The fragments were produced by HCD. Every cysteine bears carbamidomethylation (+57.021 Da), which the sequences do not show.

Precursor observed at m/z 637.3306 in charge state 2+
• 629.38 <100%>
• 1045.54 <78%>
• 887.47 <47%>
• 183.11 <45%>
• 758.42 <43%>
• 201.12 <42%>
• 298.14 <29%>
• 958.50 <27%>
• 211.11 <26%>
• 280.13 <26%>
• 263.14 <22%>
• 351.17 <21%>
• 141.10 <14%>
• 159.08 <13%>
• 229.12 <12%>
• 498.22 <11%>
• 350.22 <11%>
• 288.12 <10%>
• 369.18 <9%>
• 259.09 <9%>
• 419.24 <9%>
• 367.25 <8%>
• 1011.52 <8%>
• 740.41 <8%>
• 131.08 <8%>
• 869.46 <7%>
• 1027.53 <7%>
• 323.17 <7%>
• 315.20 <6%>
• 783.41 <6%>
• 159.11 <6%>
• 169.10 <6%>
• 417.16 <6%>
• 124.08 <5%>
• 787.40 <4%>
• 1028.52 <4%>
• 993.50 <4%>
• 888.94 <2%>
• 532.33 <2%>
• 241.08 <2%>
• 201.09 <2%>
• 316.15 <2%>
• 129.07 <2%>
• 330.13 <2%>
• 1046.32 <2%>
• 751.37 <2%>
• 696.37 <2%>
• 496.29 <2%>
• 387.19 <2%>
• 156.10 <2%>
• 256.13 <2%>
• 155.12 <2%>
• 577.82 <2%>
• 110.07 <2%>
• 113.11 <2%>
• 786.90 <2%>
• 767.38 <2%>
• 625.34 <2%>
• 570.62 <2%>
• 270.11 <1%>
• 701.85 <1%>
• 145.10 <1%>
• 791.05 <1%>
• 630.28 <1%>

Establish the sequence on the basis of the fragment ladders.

The precursor appears at m/z 637.3306 with charge 2+; its neutral mass is 1272.647 Da.

For the y series, read from the C-terminus and start from water plus a proton (19.018):
y2 263.14: +244.12 = a gap consistent with F + P, or L/I + M
y3 419.24: +156.10 = R
y4 532.33: +113.09 = L/I
y5 629.38: +97.05 = P
y6 758.42: +129.04 = E
y7 887.47: +129.05 = E
y8 958.50: +71.03 = A
y9 1045.54: +87.04 = S
Mass difference, last y ion to MH+: 228.11 = a gap consistent with D + L/I, or E + V

Starting from a proton (1.007), the b series reads from the N-terminus:
b2 229.12: +228.11 = a gap consistent with D + L/I, or E + V, or M + P
b3 316.15: +87.03 = S
b4 387.19: +71.04 = A
b ion 1011.52: +624.33 = an unassigned stretch
End of the b ladder to MH+ - H2O: 244.12 = a gap consistent with F + P, or L/I + M

Reading, N- to C-terminus: [228.11]SAEEPLR[244.12] (unresolved stretches are given as masses). Each L may be isoleucine.

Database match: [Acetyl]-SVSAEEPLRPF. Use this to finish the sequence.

The gap of 228.11 is [Acetyl]-SV, calculated 228.111.
The gap of 244.12 is PF, calculated 244.121.
Its calculated mass is 1272.635 Da, and the precursor gives 1272.647.

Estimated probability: 99%
What each peak is: {"263.14": "y2", "419.24": "y3", "532.33": "y4", "629.38": "y5", "315.20": "y5 2+", "758.42": "y6", "887.47": "y7", "958.50": "y8", "1045.54": "y9", "229.12": "b2", "316.15": "b3", "387.19": "b4", "1011.52": "b9", "740.41": "y6-H2O", "869.46": "y7-H2O", "1027.53": "y9-H2O", "1028.52": "y9-NH3", "211.11": "b2-H2O", "298.14": "b3-H2O", "369.18": "b4-H2O", "498.22": "b5-H2O", "993.50": "b9-H2O", "201.12": "a2", "131.08": "int SA-CO", "159.08": "int SA", "201.09": "int AE", "241.08": "int EE-H2O", "259.09": "int EE", "270.11": "int SAE-H2O", "288.12": "int SAE", "330.13": "int AEE", "367.25": "int PLR", "417.16": "int SAEE", "496.29": "int EPLR"}